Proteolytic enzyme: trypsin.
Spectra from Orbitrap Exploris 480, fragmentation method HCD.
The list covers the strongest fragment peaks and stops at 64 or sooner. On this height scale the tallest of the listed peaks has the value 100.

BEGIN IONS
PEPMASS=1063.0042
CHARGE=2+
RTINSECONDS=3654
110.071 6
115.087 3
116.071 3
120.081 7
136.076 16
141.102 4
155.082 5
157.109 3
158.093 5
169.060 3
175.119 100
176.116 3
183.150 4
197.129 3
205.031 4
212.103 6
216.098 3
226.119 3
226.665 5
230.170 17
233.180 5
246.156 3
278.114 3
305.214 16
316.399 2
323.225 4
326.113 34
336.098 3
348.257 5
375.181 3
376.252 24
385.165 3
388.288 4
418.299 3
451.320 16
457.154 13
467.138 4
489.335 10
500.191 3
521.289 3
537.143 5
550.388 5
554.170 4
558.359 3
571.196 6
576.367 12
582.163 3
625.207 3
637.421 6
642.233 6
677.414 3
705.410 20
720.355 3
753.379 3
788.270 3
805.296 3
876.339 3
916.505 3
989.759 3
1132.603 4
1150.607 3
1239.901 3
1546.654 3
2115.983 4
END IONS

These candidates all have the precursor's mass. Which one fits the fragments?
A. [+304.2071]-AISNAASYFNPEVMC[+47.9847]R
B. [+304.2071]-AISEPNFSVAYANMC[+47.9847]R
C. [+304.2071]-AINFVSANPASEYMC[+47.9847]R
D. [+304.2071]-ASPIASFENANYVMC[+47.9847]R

Choice B, [+304.2071]-AISEPNFSVAYANMC[+47.9847]R. b and y ions that find a matching peak: 6 for A, 13 for B, 5 for C and 4 for D.

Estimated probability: 90%
What each peak is: [(175.119, "y1"), (326.113, "y2"), (376.252, "b1"), (705.410, "b4"), (136.076, "imm. Y"), (305.214, "tag ion"), (457.154, "y3"), (576.367, "b3"), (489.335, "b2"), (120.081, "imm. F"), (571.196, "y4"), (212.103, "int. PN"), (642.233, "y5"), (348.257, "a1"), (158.093, "y1-NH3"), (554.170, "y4-NH3"), (1132.603, "b8-H2O"), (677.414, "a4"), (916.505, "b6"), (558.359, "b3-H2O"), (1150.607, "b8"), (788.270, "y6-NH3"), (876.339, "y7"), (625.207, "y5-NH3"), (157.109, "y1-H2O"), (805.296, "y6")]